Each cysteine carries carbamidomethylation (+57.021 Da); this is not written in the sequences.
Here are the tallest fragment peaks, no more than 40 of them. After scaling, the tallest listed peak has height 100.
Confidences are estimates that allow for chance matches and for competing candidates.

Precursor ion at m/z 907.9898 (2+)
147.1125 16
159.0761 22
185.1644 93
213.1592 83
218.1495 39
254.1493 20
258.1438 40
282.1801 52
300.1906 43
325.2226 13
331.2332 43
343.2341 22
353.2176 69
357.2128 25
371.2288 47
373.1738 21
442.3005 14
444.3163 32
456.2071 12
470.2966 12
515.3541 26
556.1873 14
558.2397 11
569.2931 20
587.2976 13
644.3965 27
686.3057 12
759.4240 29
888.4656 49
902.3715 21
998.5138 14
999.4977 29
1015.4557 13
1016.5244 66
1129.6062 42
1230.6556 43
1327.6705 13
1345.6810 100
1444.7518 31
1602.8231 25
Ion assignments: 1345.6810 [y12]; 185.1644 [a2]; 213.1592 [b2]; 353.2176 [b4-H2O]; 1016.5244 [y9]; 282.1801 [b3-H2O]; 888.4656 [y8]; 371.2288 [b4]; 1230.6556 [y11]; 331.2332 [y3]; 300.1906 [b3]; 1129.6062 [y10]; 258.1438 [SAV internal]; 218.1495 [y2]; 444.3163 [y4]; 1444.7518 [y13]; 759.4240 [y7]; 999.4977 [y9-NH3]; 644.3965 [y6]; 515.3541 [y5]; 1602.8231 [y15]; 343.2341 [a4]; 159.0761 [SA internal]; 373.1738 [SAVD internal]; 147.1125 [y1]; 442.3005 [a5]; 998.5138 [y9-H2O]; 1327.6705 [y12-H2O]; 470.2966 [b5]
Putative peptide: VLSAVDTLQEDEALLAK (confident)
Modifications: none
Elemental formula: C79H135N19O29
Monoisotopic mass: 1813.9673 Da
Precursor error: -1.2 ppm
Precursor neutral mass: 1813.965 Da
Residues whose order the peaks leave open: V1-L2

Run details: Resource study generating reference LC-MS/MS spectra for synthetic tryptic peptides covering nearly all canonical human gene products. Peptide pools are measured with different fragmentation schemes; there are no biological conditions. The sample: run type: standard. Fragmentation | HCD. The sample consists of synthetic peptides.